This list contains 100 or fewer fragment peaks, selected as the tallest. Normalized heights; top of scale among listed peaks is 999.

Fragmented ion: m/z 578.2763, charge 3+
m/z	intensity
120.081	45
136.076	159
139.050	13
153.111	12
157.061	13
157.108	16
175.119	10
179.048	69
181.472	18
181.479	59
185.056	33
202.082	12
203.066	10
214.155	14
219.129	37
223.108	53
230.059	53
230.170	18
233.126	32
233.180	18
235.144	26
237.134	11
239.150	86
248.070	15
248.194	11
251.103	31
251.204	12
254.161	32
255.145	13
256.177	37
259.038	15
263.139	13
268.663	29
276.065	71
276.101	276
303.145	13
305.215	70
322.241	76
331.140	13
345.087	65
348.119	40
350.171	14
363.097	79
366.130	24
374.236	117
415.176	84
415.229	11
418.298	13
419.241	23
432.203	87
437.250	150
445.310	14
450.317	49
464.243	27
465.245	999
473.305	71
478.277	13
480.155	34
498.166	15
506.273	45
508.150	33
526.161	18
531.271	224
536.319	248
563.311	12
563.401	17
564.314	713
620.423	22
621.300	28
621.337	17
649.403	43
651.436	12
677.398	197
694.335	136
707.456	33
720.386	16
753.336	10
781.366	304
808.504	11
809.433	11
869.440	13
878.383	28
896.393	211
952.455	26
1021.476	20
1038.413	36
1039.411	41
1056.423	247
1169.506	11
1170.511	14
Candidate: [TMTpro]-C[Carbamidomethyl]VIC[Carbamidomethyl]DSYVRPC[Carbamidomethyl]
Est. probability: 99%
Modifications: a TMTpro tag on the N-terminus, carbamidomethylation on C1, carbamidomethylation on C4 and carbamidomethylation on C11
Bond coverage: 10 of 10
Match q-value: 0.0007
Organism: Homo sapiens
Residues the ladder does not order: none
Annotation:
m/z 465.25: b1
m/z 564.31: b2
m/z 781.37: y6
m/z 276.10: y2
m/z 536.32: a2
m/z 1056.42: y8
m/z 531.27: y4
m/z 896.39: y7
m/z 677.40: b3
m/z 136.08: immonium Y
m/z 437.25: a1
m/z 694.34: y5
m/z 432.20: y3
m/z 415.18: y3-NH3
m/z 363.10: internal C[Carbamidomethyl]DS
m/z 276.07: internal C[Carbamidomethyl]D
m/z 305.22: whole tag
m/z 179.05: y1
m/z 345.09: internal C[Carbamidomethyl]DS-H2O
m/z 223.11: internal SY-CO
m/z 506.27: internal SYVR
m/z 649.40: a3
m/z 1039.41: y8-H2O+i
m/z 348.12: internal DSY-H2O
m/z 256.18: internal VR
m/z 1038.41: y8-H2O
m/z 185.06: internal DS-H2O
m/z 254.16: internal RP
m/z 251.10: internal SY
m/z 878.38: y7-H2O
m/z 235.14: internal YV-CO
m/z 952.46: b5
m/z 366.13: internal DSY
m/z 419.24: internal YVR
m/z 1021.48: b6-H2O
m/z 526.16: internal C[Carbamidomethyl]DSY
m/z 248.07: internal C[Carbamidomethyl]D-CO
m/z 1170.51: y9+i
m/z 350.17: internal SYV
m/z 263.14: internal YV
m/z 1169.51: y9
m/z 203.07: internal DS

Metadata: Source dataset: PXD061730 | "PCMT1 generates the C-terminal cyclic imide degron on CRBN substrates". Species listed for the study: Homo sapiens and Mus musculus. Urea lysis, reduction and alkylation, methanol-chloroform precipitation, Lys-C/trypsin digestion, TMTpro 16-plex labelling, high-pH reverse-phase fractionation into 20 pooled fractions, LC-MS/MS on an Orbitrap Eclipse. Experimental condition: run type: fraction series; material: hippocampus; tmt channels: wild type and Crbn knockout mice (4 each); fraction: 7. Proteins were digested with trypsin. MS/MS on Orbitrap Eclipse, fragmentation by HCD.